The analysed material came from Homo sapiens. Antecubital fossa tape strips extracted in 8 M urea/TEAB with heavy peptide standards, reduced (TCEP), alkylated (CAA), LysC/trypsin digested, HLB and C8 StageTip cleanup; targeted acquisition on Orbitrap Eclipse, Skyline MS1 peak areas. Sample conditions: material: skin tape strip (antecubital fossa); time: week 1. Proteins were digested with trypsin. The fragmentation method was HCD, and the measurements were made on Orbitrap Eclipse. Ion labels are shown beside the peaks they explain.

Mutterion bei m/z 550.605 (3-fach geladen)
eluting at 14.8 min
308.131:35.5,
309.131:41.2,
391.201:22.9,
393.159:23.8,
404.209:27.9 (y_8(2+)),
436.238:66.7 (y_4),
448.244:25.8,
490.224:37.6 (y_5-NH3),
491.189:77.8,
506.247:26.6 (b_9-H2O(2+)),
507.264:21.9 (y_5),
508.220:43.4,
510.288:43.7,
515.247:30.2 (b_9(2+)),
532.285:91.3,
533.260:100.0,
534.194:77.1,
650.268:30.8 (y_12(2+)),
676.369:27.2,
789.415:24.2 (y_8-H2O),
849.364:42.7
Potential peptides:
#1 K(+8.01)ITEESM(+15.99)SVNASHGK(+8.01) [0.65]
#2 another sequence or form [0.35]
Measured neutral mass: 1648.793 Da